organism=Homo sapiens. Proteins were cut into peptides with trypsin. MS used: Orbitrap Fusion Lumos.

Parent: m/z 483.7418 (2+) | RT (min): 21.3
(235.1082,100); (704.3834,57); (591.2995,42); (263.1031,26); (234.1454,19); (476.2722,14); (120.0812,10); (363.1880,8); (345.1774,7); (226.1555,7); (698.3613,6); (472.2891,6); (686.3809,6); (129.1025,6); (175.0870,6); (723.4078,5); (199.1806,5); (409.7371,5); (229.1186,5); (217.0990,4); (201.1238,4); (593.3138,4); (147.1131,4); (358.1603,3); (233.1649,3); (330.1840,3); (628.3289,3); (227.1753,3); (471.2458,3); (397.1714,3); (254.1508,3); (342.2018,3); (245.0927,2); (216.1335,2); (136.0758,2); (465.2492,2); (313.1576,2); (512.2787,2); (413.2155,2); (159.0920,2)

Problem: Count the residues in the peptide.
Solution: It has 8 residues.

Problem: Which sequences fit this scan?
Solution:
- DFIDIESK (99%)

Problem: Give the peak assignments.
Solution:
- 120.0812: Imm-F
- 129.1025: y1-H2O
- 147.1131: y1
- 201.1238: int. ID-CO
- 216.1335: y2-H2O
- 229.1186: int. ID
- 234.1454: y2
- 235.1082: a2
- 245.0927: b2-H2O
- 263.1031: b2
- 342.2018: int. IDI
- 345.1774: y3-H2O
- 358.1603: int. DIE
- 363.1880: y3
- 471.2458: int. IDIE
- 476.2722: y4
- 591.2995: y5
- 704.3834: y6

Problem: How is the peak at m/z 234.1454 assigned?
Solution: Identity of m/z 234.1454: y2 - the last 2 residues (SK), charge 1+.

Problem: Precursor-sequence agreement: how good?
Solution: The m/z should be 483.7426 in theory, so the error is -1.6 ppm.

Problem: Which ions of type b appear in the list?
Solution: b2.

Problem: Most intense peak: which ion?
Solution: The peak at m/z 235.1082 comes from a2, that is, the first 2 residues (DF), charge 1+, minus CO.